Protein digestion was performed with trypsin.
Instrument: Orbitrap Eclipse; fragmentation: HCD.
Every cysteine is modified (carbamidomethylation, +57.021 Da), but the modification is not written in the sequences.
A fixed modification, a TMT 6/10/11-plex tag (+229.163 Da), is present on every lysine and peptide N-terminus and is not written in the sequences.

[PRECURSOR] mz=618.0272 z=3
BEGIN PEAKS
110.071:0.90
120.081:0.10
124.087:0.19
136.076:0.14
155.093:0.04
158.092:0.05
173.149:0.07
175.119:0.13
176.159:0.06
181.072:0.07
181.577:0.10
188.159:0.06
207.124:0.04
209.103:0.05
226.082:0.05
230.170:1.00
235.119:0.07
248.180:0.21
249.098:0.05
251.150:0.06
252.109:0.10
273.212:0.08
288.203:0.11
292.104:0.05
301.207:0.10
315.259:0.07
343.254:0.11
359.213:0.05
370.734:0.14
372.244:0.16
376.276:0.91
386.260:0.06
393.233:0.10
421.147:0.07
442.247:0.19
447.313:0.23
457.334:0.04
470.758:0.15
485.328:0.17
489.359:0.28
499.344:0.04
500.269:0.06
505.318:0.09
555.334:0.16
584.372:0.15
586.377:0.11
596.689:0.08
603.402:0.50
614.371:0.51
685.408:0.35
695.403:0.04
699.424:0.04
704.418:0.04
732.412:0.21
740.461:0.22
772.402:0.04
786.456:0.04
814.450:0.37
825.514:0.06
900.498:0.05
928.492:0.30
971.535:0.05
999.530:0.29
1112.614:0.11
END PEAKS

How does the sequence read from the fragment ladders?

The 3+ precursor at m/z 618.0272 corresponds to a neutral mass of 1851.060 Da.

The y ladder begins at 19.018 (water plus a proton) and is read from the C-terminus:
y1 376.276: +357.258 = K(+229.16)
y2 489.359: +113.083 = L/I
y3 603.402: +114.043 = N
y4 740.461: +137.059 = H
Last y -> MH+ (whole peptide): 1111.61 = a gap of unknown composition

b fragments, read from the N-terminus, starting with one proton (1.007):
b1 301.207: +300.200 = A with the terminal +229.16
b2 372.244: +71.037 = A
b3 485.328: +113.084 = L/I
b4 614.371: +129.043 = E
b5 685.408: +71.037 = A
b6 814.450: +129.042 = a gap consistent with E
b7 928.492: +114.042 = N
b8 999.530: +71.038 = A
b9 1112.614: +113.084 = L/I

These singly charged ions give only part of the sequence: AALEA<129.042>NALHNLK. Leu and Ile weigh the same, so both are written L.

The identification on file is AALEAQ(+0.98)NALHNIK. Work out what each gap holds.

Q(+0.98) weighs 129.043, for the gap of 129.042.
Whole peptide: calculated 1851.062 Da, measured 1851.060.

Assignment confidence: good, 90%
Alternatives: AALEAQN(+0.98)ALHNIK (speculative, 5%)
Peaks accounted for for the leading candidate:
  376.276 y1
  489.359 y2
  603.402 y3
  740.461 y4
  370.734 y4²⁺
  301.207 b1
  372.244 b2
  485.328 b3
  614.371 b4
  685.408 b5
  814.450 b6
  928.492 b7
  999.530 b8
  1112.614 b9
  586.377 y3-NH3
  732.412 y11-NH3²⁺
  273.212 a1
  457.334 a3
  786.456 a6
  900.498 a7
  971.535 a8
  251.150 internal-LH
  252.109 internal-HN
  110.071 Imm-H
  230.170 cleaved tag